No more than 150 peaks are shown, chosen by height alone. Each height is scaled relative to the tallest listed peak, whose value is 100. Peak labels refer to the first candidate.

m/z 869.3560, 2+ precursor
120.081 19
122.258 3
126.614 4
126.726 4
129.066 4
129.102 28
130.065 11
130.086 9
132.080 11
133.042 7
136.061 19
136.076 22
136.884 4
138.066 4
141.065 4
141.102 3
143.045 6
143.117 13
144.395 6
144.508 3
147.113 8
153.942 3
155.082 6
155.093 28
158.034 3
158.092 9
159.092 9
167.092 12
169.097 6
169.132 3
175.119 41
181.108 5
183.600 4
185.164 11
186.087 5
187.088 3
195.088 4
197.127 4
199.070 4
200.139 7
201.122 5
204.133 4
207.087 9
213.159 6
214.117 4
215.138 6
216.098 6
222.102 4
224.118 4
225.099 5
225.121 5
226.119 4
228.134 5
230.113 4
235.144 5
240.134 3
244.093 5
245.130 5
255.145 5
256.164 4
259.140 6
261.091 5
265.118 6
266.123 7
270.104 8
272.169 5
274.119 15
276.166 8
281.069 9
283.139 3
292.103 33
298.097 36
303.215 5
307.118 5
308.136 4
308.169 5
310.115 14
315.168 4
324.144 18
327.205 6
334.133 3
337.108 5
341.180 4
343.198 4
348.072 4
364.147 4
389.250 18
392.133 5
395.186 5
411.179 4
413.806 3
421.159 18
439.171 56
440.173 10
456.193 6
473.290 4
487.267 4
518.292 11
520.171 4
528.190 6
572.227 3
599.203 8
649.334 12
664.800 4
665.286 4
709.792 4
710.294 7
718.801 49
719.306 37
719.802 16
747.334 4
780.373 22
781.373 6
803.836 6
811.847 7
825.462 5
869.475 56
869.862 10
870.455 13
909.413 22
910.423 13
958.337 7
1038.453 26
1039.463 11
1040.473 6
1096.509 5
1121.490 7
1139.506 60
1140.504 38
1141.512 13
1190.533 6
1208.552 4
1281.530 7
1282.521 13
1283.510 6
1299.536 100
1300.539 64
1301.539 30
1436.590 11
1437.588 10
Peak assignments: 175.119 (y1), 276.166 (y2), 389.250 (y3), 518.292 (y4), 649.334 (y5), 780.373 (y6), 909.413 (y7), 1038.453 (y8), 1139.506 (y9), 1299.536 (y10), 1436.590 (y11), 718.801 (y11++), 811.847 (y12++), 439.171 (b3), 599.203 (b4), 958.337 (b7), 158.092 (y1-NH3), 259.140 (y2-NH3), 1121.490 (y9-H2O), 1281.530 (y10-H2O), 1282.521 (y10-NH3), 709.792 (y11-H2O++), 710.294 (y11-NH3++), 421.159 (b3-H2O), 274.119 (a2), 411.179 (a3), 197.127 (internal LT-H2O), 215.138 (internal LT), 261.091 (internal EM), 270.104 (internal HC(cam)-CO), 298.097 (internal HC(cam)), 324.144 (internal WH), 392.133 (internal EMM), 520.171 (internal C(cam)TEE), 528.190 (internal HC(cam)TE), 133.042 (imm C(cam)), 159.092 (imm W), 440.173 (b3 iso1), 719.306 (y11++ iso1), 719.802 (y11++ iso2), 781.373 (y6 iso1), 910.423 (y7 iso1), 1039.463 (y8 iso1), 1040.473 (y8 iso2), 1140.504 (y9 iso1), 1141.512 (y9 iso2), 1300.539 (y10 iso1), 1301.539 (y10 iso2), 1437.588 (y11 iso1)
Peptide: DWHC(cam)TEEMMELTR
Reliability: 99%
Alternative assignments: none found
Mods: carbamidomethylation on C4
Explained intensity: 58%
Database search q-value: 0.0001
Precursor neutral mass: 1736.697 Da
Order not shown by the fragments: none

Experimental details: The sample originates from Escherichia coli. The peptides result from digestion with trypsin. MS/MS on Q Exactive, fragmentation by HCD.